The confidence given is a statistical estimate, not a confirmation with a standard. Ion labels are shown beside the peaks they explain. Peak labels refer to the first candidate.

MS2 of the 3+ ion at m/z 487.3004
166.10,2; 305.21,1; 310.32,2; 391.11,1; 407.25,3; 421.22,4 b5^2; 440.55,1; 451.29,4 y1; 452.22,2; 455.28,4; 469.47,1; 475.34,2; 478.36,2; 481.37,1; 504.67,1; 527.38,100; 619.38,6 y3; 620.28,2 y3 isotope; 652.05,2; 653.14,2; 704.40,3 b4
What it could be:
#1 (tmtpro)-AQSIHPAK(tmtpro) [fairly high]
Mods: a TMTpro tag on the N-terminus and a TMTpro tag on K8
Elemental formula: C53[13C]14H112N14[15N]4O17
Calculated mass: 1458.8804 Da
Precursor error: -0.7 ppm
Matched intensity: 13%
Bond coverage: 3 of 7
Protein match: Tuberin (TSC2, P49815)
Position in protein: 431-438
Precursor neutral mass: 1458.879 Da
Residues whose order the peaks leave open: A1-I4, P6-A7

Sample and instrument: Material from Homo sapiens was analysed. The study asks which host proteins associate with Zika virus subgenomic flaviviral RNA (sfRNA) during infection. HEK293 cells expressing a BoxB-tagged sfRNA or a control RNA motif together with the BASU biotin ligase were infected with Zika virus or mock-infected, and biotinylated proteins were captured on streptavidin and quantified by isobaric-labelled LC-MS/MS. Biotin-labelled proteins captured on streptavidin magnetic beads, eluted by boiling, digested, TMT labelled, peptides fractionated; LC-MS/MS on Q Exactive Orbitrap. The sample: strain: HEK293; material: streptavidin pulldown of cell lysate; extract: biotinylated proteins (BASU proximity labelling, streptavidin enrichment); mixed conditions: ZIKV sfRNA-BoxB or control RNA motif, Zika virus or mock infection. Proteins were cut into peptides with trypsin. The instrument in this experiment was Q Exactive HF; ions were fragmented by CID. The fragment scans are low resolution (about ±0.5 m/z).